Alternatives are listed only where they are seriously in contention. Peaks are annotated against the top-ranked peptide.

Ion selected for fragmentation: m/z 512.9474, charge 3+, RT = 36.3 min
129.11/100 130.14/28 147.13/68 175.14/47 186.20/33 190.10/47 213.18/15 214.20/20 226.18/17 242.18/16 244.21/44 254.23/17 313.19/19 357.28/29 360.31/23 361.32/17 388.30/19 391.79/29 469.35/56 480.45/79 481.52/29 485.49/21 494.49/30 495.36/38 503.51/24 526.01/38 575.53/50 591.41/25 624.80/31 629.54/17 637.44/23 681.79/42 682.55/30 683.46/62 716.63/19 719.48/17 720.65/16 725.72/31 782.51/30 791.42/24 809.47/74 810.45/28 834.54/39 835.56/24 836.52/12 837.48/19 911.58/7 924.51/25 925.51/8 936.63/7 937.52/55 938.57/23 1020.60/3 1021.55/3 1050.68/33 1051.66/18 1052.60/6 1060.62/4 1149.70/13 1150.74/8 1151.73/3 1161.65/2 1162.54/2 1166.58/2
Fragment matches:
y1 +K 147.13
y3 +TI 361.32
y5 +FE 637.44
y7 +GD 809.47
y8 +K 937.52
y8^2 469.35
y8^3 313.19
y9 +I 1050.68
y9^2 526.01
y10 +V 1149.70
y10^2 575.53
y11^2 +V 624.80
y12^2 +N 681.79
y13^2 +S 725.72
b2 +SS 175.14
b4 +NV 388.30
y1-H2O 129.11
y2-H2O 242.18
y7-H2O 791.42
y13-H2O^2 716.63
y7+i 810.45
y8+i 938.57
y9+i 1051.66
y10+i 1150.74
Ranking: {"SSNVVIKGDFETIK": "almost certain, 99%"}
Calculated monoisotopic mass: 1535.8195 Da | Mass error: +0.6 ppm | Share of listed intensity explained: 49% | Protein's organism: Homo sapiens | Precursor neutral mass: 1535.820 Da

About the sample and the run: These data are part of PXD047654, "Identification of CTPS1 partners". Species: Homo sapiens. The study asks which proteins associate with the CTP synthetase CTPS1. GFP-tagged CTPS1 or GFP alone was stably expressed in CTPS1-knockout HEK293T cells and pulled down with anti-GFP beads for interactor identification by LC-MS/MS, with four independent samples per bait. Recorded for this sample: strain: HEK293T; material: cells; extract: GFP-Trap immunoprecipitate, on-bead tryptic digest. Proteolysis was carried out with trypsin. The instrument in this experiment was Orbitrap Fusion; ions were fragmented by HCD. Fragment tolerance: 0.5 m/z.